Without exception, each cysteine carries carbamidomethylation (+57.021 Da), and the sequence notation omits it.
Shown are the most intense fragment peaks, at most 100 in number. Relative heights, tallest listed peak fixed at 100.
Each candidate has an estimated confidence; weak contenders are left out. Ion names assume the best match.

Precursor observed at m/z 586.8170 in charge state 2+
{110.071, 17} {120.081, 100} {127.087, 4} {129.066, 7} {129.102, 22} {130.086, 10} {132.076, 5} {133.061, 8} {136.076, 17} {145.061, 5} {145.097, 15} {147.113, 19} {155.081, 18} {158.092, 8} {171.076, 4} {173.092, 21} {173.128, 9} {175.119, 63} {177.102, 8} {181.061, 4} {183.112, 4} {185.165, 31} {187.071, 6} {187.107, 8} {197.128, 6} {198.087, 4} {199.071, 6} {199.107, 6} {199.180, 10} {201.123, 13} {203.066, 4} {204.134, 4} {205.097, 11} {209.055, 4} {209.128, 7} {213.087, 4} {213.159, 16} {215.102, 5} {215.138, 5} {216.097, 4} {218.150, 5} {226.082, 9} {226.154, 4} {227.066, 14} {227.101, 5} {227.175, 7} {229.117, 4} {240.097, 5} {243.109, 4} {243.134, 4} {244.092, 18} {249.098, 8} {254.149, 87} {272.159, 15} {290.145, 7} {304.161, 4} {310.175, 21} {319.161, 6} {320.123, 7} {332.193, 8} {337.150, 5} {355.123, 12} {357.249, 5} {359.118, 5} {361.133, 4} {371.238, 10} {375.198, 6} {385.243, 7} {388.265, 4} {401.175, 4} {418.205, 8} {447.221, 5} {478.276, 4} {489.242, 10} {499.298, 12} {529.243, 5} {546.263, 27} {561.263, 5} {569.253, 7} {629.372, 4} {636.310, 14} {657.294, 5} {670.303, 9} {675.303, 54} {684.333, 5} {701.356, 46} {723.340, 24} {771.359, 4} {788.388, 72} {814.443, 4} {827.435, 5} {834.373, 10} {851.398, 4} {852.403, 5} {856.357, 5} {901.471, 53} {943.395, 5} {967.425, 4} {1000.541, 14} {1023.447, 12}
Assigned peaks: y_1 (175.119), y_2 (290.145), y_3 (418.205), y_4 (546.263), y_5 (675.303), y_6 (788.388), y_7 (901.471), y_8 (1000.541), b_2 (173.092), b_3 (272.159), b_4 (385.243), y_1-NH3 (158.092), y_3-NH3 (401.175), y_5-H2O (657.294), y_6-NH3 (771.359), b_2-H2O (155.081), b_3-H2O (254.149), a_2 (145.097), a_4 (357.249)
Proposed peptides:
- ATVLLEQQDR - 99%
PTMs: none; Explained intensity: 38%; Bonds covered: 8 of 9; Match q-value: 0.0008; Stretches of unproven order: A1-T2

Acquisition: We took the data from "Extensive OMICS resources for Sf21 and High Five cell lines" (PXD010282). Species listed for the study: Spodoptera frugiperda and Trichoplusia ni. Experimental condition: strain: Sf21; material: cells; extract: tryptic peptides, high pH reversed-phase prefractionated; method: MaxQuant Andromeda peak list, HCD FTMS. Digest: trypsin. Fragment peaks have been charge-reduced to 1+ wherever their charge could be determined.